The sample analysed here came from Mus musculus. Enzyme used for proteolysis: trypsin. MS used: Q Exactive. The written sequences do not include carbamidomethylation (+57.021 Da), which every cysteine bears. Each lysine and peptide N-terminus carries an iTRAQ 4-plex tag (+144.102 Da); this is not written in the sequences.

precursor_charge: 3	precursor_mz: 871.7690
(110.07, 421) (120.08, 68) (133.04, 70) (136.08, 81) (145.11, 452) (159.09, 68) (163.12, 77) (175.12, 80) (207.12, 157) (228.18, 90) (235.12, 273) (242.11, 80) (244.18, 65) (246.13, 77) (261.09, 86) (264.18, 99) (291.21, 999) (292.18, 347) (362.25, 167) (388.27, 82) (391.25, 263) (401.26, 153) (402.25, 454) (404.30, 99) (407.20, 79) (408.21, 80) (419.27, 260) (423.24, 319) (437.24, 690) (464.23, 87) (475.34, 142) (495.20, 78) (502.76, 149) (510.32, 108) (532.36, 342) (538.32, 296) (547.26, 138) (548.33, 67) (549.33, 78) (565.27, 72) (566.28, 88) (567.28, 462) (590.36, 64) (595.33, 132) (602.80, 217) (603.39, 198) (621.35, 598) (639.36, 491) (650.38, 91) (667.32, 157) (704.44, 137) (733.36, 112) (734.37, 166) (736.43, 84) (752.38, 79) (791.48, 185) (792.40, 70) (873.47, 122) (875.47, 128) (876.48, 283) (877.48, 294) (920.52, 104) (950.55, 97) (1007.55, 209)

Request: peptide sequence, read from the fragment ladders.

The precursor is at m/z 871.7690, its charge is 3+, and its neutral mass is 2612.285 Da.

y ladder, read from the C-terminal end, beginning with water plus a proton (19.018):
y1 291.21: +272.19 = K(+144.10)
y2 419.27: +128.06 = Q
y3 532.36: +113.09 = L/I
y4 603.39: +71.03 = A
y5 704.44: +101.05 = T
y6 791.48: +87.04 = S
y7 920.52: +129.04 = E
y8 1007.55: +87.03 = S
From the final y ion to the whole peptide (MH+): 1605.74 = a stretch that the mass alone does not identify

Series: b; read from: N-terminus; start: a proton (1.007):
b1 292.18: +291.17 = F with the terminal +144.10
b2 391.25: +99.07 = V
b3 538.32: +147.07 = F
b4 639.36: +101.04 = T
b6 873.47: +234.11 = tentatively A + Y, or F + S, or H + P, order unknown

Across the two ladders, b 873.47 to the complement of y 1007.55: 733.28 = a stretch that the mass alone does not identify

The steps fix FVFT<234.11><733.28>SESTALQK, where a mass stands for residues that they leave open. Leu and Ile weigh the same, so both are written L.

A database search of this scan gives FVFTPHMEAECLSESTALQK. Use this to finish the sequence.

234.11: PH, 234.112 by calculation
733.28: MEAEC[Carbamidomethyl]L, 733.277 by calculation
The whole peptide comes to 2612.286 Da, against 2612.285 measured.

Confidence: secure, 99%
Peak annotations: 291.21 (y1); 437.24 (b6++); 621.35 (b4-H2O); 639.36 (b4); 567.28 (b8++); 402.25 (y2-NH3); 145.11 (tag ion); 110.07 (imm. H); 292.18 (b1); 532.36 (y3); 538.32 (b3); 235.12 (int. PH); 391.25 (b2); 419.27 (y2); 602.80 (b9++); 1007.55 (y8); 603.39 (y4); 791.48 (y6); 207.12 (int. PH-CO); 667.32 (b10++); 401.26 (y2-H2O); 502.76 (b7++); 704.44 (y5); 873.47 (b6); 510.32 (a3); 920.52 (y7); 264.18 (a1); 261.09 (int. ME); 495.20 (int. PHME); 133.04 (imm. C(cam)); 120.08 (imm. F)